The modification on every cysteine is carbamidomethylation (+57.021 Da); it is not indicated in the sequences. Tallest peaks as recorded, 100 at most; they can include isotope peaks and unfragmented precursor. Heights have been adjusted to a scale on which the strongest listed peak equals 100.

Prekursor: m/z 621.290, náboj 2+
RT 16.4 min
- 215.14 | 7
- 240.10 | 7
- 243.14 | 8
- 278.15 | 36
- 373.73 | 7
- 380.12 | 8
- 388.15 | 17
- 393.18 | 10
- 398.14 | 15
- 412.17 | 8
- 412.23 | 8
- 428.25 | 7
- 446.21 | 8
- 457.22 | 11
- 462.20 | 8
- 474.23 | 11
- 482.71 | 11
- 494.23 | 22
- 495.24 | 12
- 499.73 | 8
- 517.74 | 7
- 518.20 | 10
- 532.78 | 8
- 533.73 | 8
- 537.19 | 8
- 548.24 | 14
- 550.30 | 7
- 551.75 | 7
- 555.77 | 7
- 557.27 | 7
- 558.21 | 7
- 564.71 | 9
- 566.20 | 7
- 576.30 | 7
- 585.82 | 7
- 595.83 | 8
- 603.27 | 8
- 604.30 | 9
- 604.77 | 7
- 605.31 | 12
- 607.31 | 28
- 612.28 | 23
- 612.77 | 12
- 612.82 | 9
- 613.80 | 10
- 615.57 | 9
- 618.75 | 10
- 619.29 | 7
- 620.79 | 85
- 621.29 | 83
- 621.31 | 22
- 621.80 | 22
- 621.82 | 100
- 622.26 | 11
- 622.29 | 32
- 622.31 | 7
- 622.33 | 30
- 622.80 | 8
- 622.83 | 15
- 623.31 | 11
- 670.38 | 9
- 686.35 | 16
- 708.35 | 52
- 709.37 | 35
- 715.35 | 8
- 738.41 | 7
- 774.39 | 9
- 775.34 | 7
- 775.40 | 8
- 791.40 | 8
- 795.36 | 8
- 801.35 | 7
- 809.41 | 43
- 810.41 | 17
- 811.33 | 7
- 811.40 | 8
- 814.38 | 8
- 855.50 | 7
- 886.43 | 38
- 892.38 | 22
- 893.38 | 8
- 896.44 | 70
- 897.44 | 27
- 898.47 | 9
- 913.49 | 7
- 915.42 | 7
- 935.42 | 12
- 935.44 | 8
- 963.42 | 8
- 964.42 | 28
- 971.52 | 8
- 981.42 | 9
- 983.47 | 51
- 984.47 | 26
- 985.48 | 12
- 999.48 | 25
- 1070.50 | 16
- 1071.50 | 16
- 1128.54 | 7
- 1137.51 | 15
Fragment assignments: y2 +MK at 278.15, y3 +D at 393.18, y4 +T at 494.23, y5 +I at 607.31, y6 +T at 708.35, y7 +T at 809.41, y8 +S at 896.44, y9 +S at 983.47, y10 +S at 1070.50, b10 at 964.42, y7-H2O at 791.40, parent-H2O²⁺ at 612.28, parent-NH3²⁺ at 612.77, parent²⁺ at 621.29, y4+i at 495.24, y7+i at 810.41, y8+i at 897.44, y9+i at 984.47, y9+2i at 985.48
Peptide matches:
* NGSSSTTITDMK (99%)
Mods: none; Bond coverage: 9 of 11; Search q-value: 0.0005

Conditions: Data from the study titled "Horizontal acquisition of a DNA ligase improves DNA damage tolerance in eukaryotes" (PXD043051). Material from Adineta vaga was analysed. Experimental condition: material: whole animal soluble protein extract. Peptides were produced with trypsin as the protease. The experiment used timsTOF Pro as its mass spectrometer.